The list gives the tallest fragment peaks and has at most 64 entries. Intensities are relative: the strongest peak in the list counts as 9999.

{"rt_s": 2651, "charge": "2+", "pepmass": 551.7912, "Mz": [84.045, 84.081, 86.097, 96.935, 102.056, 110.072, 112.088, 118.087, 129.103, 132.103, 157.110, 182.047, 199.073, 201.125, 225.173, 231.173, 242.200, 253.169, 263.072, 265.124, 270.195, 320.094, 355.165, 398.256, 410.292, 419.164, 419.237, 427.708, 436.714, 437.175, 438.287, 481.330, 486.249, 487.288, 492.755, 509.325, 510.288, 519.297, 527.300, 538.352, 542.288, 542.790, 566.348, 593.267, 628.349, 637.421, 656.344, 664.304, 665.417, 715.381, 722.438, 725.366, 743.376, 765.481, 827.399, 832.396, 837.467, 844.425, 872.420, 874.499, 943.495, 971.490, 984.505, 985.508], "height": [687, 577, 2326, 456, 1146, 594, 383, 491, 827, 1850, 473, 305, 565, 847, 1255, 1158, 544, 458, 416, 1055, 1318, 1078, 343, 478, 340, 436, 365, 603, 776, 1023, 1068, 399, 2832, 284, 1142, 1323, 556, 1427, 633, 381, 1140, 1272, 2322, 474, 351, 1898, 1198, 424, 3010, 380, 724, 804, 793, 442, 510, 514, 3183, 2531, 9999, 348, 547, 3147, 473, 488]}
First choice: RLQEESEVL
Chance of being right: 99%
Runners-up: none found
Modifications: none
Calculated monoisotopic mass: 1101.5666 Da
Precursor mass error: +1.1 ppm
Bond coverage: 7 of 8
Protein: Queuine tRNA-ribosyltransferase accessory subunit 2 (QTRT2, Q9H974)
Position in protein: 176-184
Measured neutral mass: 1101.568 Da
Matched peaks:
  132.10 y(1)
  231.17 y(2)
  270.20 b(2)
  398.26 b(3)
  527.30 b(4)
  656.34 b(5)
  743.38 b(6)
  872.42 b(7)
  436.71 b(7)^2
  971.49 b(8)
  486.25 b(8)^2
  253.17 b(2)-17
  725.37 b(6)-18
  427.71 b(7)-18^2
  242.20 a(2)
  628.35 a(5)
  715.38 a(6)
  844.43 a(7)
  943.50 a(8)
  542.79 parent-18^2
  84.05 Imm-E-18
  86.10 Imm-L/I
  102.06 Imm-E
  112.09 Imm-R-17
Probable second peptide in the scan: RLPAAGVGDM(+15.99)V/2 at m/z 551.29, with y(1) 118.09, y(2) 265.12, y(4) 437.18, b(4) 438.29, b(5) 509.33, b(6) 566.35, y(6) 593.27, y(7) 664.30, b(7) 665.42, b(8) 722.44, y(9) 832.40, b(9) 837.47, b(10) 984.51

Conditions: In terms of species, the sample is from Homo sapiens. Sample details: run type: fraction series; strain: SK-N-MC expressing HLA-A*02:01; material: cells; health: Ewing sarcoma; treatment: interferon gamma; dose: 100 IU/mL; time: 24 h; extract: HLA class I peptides (bb7.2 immunoprecipitation); fraction: 9. Undigested sample; no protease applied. How were the spectra acquired? On Orbitrap Fusion, using HCD.